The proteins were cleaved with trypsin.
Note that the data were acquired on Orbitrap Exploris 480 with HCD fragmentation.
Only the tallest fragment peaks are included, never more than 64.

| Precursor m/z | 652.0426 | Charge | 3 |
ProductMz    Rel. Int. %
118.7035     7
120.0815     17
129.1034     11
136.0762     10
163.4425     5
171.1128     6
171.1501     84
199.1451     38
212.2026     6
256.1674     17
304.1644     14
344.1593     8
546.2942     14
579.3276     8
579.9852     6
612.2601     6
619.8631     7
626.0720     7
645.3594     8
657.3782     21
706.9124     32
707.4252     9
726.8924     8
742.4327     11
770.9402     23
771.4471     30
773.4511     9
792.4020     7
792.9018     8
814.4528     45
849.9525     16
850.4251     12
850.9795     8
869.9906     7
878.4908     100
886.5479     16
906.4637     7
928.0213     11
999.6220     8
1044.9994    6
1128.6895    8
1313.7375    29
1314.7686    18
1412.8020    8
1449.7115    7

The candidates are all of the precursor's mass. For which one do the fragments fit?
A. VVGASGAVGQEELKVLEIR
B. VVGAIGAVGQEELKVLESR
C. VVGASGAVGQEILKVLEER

Pick C, VVGASGAVGQEILKVLEER.

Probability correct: 99%
Peak annotations: 304.1644 -> y2, 546.2942 -> y4, 645.3594 -> y5, 773.4511 -> y6, 886.5479 -> y7, 999.6220 -> y8, 1313.7375 -> y11, 657.3782 -> y11 2+, 1412.8020 -> y12, 706.9124 -> y12 2+, 742.4327 -> y13 2+, 770.9402 -> y14 2+, 814.4528 -> y15 2+, 878.4908 -> y17 2+, 928.0213 -> y18 2+, 199.1451 -> b2, 256.1674 -> b3, 619.8631 -> y10-H2O 2+, 171.1501 -> a2, 171.1128 -> internal-AV, 771.4471 -> y14 2+ M+1